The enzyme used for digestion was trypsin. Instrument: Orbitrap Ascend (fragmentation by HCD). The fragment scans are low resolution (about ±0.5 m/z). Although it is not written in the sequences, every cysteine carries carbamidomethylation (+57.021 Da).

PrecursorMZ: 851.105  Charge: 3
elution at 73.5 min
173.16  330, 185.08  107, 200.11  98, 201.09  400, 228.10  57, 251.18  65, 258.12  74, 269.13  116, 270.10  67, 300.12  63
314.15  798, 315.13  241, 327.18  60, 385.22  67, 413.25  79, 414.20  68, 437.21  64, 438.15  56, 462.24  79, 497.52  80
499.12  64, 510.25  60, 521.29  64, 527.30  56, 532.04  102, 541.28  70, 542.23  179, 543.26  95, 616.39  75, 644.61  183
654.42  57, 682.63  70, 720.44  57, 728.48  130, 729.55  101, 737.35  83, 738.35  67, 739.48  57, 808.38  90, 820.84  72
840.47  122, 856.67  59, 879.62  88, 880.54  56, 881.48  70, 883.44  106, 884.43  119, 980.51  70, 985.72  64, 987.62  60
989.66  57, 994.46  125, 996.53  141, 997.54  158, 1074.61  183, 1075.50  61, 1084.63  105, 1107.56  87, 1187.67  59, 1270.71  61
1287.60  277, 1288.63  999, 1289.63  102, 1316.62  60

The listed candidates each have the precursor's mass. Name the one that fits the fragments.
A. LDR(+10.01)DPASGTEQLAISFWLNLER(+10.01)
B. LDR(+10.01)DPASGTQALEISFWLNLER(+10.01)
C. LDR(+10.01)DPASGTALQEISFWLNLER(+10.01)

C fits best. For the b and y ions, the match counts are 13 for A, 14 for B and 17 for C.

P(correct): 99%
Assigned peaks:
mz,ion
185.08,y1
201.09,a2
314.15,y2
462.24,b9^2+
510.25,b4
541.28,y4
654.42,y5
737.35,a7
840.47,y6
987.62,y7
994.46,b10
1074.61,y8
1075.50,y8 M+1
1107.56,b11
1187.67,y9
1316.62,y10